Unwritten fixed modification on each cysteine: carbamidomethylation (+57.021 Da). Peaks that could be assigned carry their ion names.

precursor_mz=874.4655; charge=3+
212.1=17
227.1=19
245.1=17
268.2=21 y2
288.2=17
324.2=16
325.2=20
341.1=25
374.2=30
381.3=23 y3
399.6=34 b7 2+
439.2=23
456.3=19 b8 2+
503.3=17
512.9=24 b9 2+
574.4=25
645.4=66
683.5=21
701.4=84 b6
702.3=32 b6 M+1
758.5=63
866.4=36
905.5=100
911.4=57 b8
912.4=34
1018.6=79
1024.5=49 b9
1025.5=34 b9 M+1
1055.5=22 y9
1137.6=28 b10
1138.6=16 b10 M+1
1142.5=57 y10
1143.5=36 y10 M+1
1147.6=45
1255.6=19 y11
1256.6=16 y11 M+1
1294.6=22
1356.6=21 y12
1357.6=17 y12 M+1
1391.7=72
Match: HTDSLFPILLQTLSDESDEVILK[Label:13C(6)15N(2)] (confidence 99%)
Mods: a heavy SILAC label on K23
Intensity explained: 44%
Cleavages seen: 11 of 22
Protein: Protein VAC14 homolog (VAC14, Q08AM6)
Location: 439-461

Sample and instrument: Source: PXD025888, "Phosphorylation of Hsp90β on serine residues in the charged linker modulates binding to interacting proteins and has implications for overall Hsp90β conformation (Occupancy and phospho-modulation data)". The sample under study is from Homo sapiens. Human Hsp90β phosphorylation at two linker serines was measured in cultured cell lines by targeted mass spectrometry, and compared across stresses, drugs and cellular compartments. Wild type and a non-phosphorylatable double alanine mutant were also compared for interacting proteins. Tandem mass spectra were obtained on Orbitrap Fusion. MS2 resolution: low (0.5 m/z tolerance).